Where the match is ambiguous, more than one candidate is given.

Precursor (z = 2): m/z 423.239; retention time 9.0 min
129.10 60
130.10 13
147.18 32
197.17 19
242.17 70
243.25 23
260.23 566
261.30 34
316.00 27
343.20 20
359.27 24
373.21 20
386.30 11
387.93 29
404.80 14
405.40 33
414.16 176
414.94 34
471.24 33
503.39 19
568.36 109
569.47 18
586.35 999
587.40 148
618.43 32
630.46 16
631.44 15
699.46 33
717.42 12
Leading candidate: AGVDKDLK (secure)
Chemical formula: C36H64N10O13; Share of listed intensity explained: 88%; Cleavages seen: 7 of 7; Protein: Small ribosomal subunit protein uS13 (rpsM, Q8A499); Precursor neutral mass: 844.463 Da
Marked peaks: 586.35 [b6], 260.23 [y2], 414.16 [parent-H2O²⁺], 587.40 [b6 13C], 568.36 [b6-H2O], 242.17 [y2-H2O], 129.10 [b2], 471.24 [b5], 618.43 [y5], 147.18 [y1], 387.93 [y7²⁺], 359.27 [y6²⁺], 343.20 [b4], 569.47 [b6-H2O 13C]

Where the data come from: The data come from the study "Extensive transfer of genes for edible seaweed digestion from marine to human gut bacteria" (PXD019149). This sample is of Bacteroides thetaiotaomicron origin. Sample details: strain: 3731. Digestion of the proteins employed trypsin. The instrument was LTQ Orbitrap Classic, and the fragmentation method was CID. Fragments were measured at unit resolution, so match them within 0.5 m/z.